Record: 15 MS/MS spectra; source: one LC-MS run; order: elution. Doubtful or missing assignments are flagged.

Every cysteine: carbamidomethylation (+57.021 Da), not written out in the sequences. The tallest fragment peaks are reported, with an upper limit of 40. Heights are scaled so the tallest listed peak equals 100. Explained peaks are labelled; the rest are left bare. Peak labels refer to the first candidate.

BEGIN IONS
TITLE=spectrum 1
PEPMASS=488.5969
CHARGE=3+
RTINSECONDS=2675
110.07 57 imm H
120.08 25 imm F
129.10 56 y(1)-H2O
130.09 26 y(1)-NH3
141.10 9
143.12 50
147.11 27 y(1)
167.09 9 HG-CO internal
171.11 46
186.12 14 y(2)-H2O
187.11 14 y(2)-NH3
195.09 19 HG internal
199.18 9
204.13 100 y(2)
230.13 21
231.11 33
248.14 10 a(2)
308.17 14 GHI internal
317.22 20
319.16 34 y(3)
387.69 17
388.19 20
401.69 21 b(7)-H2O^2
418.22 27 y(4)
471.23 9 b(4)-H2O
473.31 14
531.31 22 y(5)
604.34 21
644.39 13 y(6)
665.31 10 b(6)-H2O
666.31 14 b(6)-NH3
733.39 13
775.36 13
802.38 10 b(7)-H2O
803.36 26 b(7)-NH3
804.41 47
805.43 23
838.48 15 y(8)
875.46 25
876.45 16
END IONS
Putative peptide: QFVNHGHILVDGK
Conf.: almost certain
Chemical formula: C66H102N20O18 | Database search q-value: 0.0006

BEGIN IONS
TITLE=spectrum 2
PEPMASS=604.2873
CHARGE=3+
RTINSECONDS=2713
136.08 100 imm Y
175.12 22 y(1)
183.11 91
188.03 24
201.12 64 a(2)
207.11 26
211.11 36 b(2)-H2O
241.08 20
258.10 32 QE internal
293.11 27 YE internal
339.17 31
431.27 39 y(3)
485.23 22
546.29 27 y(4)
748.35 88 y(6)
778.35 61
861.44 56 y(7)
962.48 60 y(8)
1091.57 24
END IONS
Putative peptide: EVQEAYETLSDDQKR
Conf.: highly likely
Chemical formula: C75H119N21O31 | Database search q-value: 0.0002

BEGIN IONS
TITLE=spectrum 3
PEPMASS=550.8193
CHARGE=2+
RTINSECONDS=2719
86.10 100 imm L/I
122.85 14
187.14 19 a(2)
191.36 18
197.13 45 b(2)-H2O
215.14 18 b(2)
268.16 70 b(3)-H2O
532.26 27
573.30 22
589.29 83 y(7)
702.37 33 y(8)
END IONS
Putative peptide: ITALIGPSGSGK
Conf.: highly likely
Chemical formula: C48H85N13O16 | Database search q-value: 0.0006

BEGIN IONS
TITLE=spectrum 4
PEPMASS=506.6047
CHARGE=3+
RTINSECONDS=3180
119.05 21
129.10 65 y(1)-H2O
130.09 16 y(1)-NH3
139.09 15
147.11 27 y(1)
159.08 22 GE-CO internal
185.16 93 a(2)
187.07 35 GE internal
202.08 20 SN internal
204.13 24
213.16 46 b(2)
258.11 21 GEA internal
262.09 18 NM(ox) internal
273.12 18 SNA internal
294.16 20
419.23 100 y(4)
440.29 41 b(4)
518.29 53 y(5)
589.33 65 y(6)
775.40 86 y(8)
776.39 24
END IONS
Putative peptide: IVLNM(ox)GVGEAVSNAK
Conf.: almost certain
Chemical formula: C64H112N18O22S | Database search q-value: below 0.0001

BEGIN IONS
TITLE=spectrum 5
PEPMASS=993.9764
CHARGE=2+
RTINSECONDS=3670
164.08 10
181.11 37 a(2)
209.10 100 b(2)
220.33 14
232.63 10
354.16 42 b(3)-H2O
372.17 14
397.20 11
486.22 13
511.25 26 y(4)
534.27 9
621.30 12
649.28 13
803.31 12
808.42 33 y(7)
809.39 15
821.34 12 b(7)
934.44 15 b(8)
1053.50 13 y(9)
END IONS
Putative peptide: HAYNYTAIMNPTVNSYK
Conf.: highly likely
Chemical formula: C89H131N23O27S | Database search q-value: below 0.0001

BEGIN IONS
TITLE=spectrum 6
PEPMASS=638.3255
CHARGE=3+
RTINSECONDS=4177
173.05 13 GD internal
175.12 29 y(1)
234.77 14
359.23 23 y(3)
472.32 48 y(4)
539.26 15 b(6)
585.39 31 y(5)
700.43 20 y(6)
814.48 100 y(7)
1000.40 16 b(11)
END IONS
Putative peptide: AGHTTAMTGDGVNDILALR
Conf.: highly likely
Chemical formula: C79H133N25O28S | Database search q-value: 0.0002

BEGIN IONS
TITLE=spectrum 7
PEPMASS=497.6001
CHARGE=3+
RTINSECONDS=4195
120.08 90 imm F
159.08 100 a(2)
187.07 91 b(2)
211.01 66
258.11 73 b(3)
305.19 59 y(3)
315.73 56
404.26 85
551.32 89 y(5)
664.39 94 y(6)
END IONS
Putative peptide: DAAANDAVVLFVGTK
Conf.: highly likely
Chemical formula: C66H107N17O22 | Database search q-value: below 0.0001

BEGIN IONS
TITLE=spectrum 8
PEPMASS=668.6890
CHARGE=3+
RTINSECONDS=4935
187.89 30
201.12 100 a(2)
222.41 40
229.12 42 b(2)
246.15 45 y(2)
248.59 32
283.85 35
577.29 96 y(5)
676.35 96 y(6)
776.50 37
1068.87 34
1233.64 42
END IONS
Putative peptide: DLTTDLLINESIVTTEAR
Conf.: about even

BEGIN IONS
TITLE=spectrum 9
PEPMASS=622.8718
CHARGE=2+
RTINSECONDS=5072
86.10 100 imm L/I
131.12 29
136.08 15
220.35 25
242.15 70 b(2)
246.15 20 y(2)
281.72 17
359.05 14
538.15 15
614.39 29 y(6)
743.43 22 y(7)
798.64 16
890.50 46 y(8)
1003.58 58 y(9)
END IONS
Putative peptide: IQIFEGVVIAR
Conf.: highly likely
Chemical formula: C58H97N15O15 | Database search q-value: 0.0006

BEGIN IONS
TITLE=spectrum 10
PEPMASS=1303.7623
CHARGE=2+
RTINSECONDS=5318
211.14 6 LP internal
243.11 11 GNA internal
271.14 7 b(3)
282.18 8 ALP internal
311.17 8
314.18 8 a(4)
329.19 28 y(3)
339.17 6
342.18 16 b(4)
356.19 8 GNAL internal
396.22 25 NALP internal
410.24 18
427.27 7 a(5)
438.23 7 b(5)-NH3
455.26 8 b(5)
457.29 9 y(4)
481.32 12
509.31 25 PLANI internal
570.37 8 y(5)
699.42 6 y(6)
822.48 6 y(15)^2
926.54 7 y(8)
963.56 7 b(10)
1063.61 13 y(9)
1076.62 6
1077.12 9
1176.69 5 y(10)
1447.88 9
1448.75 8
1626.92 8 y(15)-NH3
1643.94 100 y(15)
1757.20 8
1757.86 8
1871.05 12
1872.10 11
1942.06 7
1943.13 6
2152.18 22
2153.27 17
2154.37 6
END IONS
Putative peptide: VGNALPLANIPVGTLIHNIELKPGR
Conf.: highly likely
Chemical formula: C118H200N34O32 | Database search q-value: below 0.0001

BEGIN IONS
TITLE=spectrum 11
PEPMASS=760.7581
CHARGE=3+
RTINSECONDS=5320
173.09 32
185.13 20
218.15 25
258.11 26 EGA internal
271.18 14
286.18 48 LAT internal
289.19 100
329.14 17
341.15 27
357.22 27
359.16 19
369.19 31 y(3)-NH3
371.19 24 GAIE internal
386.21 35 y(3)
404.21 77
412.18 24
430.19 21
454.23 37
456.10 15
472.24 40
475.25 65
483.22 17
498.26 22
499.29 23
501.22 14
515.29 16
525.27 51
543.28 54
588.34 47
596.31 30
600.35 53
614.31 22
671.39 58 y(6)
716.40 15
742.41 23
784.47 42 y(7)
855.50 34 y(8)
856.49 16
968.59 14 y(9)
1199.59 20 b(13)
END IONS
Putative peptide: GGAIEGAVASKEEILALATLPNR
Conf.: highly likely
Chemical formula: C99H170N28O33 | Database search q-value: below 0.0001

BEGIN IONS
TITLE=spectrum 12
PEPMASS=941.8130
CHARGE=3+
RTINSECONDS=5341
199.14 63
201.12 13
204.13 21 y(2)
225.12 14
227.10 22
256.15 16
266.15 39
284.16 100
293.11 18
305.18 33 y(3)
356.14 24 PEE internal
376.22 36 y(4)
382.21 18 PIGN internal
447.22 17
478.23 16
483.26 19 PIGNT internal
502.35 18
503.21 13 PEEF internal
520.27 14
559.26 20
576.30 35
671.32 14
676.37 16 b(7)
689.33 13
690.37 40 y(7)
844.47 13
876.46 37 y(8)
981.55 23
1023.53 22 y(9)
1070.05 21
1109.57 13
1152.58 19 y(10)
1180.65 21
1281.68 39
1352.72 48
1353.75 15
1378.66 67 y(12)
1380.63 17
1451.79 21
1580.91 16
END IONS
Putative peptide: VVVTGYGVTSPIGNTPEEFWNSLATGK
Conf.: highly likely
Chemical formula: C128H195N31O41 | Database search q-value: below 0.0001

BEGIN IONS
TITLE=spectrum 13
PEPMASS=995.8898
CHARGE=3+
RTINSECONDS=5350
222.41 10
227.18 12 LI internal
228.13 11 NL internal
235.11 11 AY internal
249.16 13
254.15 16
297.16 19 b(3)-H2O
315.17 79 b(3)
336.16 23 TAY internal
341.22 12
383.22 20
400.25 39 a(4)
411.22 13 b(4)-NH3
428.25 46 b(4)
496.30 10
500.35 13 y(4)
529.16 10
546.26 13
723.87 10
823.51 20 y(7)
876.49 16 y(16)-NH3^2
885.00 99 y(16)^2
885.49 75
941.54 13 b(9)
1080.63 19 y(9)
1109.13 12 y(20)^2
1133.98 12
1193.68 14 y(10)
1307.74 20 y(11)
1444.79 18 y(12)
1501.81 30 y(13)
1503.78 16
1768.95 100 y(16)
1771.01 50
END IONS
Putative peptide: LSNLIEVTAYIPGIGHNLQEHSVVLLR
Conf.: highly likely
Chemical formula: C135H221N37O39 | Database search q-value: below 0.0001

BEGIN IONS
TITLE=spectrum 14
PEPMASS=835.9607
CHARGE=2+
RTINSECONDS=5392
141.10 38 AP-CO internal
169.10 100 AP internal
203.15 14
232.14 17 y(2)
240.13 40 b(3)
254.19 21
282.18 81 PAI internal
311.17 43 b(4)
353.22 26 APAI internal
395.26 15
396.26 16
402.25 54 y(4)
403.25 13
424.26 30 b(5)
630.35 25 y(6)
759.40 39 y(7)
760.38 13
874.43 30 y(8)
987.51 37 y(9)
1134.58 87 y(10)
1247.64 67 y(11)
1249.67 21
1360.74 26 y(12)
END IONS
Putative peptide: AAPAIIFIDEIDAVGR
Conf.: almost certain
Chemical formula: C76H123N19O23 | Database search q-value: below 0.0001

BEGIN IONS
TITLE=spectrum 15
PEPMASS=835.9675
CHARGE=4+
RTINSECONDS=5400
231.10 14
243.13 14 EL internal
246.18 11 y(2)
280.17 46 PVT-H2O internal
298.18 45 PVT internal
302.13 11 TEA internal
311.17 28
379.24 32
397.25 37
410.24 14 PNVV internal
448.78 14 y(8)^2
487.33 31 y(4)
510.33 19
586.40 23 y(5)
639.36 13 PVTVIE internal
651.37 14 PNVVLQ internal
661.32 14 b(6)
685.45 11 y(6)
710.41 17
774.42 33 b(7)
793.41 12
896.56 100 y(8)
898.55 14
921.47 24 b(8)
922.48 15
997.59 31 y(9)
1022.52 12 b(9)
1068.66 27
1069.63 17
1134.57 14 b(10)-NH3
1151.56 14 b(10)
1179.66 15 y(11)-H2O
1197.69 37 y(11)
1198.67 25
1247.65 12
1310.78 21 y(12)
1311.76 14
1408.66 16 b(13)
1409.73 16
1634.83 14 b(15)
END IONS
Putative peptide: KVGM(ox)TQIFTEAGELIPVTVIEATPNVVLQVK
Conf.: highly likely
Chemical formula: C151H254N36O46S | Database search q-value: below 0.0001

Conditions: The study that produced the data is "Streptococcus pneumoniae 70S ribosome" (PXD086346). Sample: Streptococcus pneumoniae TIGR4. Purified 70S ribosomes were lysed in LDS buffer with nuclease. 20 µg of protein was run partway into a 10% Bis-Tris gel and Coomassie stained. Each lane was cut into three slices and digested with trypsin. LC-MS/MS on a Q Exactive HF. Sample details: strain: TIGR4; material: purified 70S ribosome; genotype: wild type; extract: in-gel trypsin digest, three gel slices. Enzyme used for proteolysis: trypsin. Spectrometer: Q Exactive HF.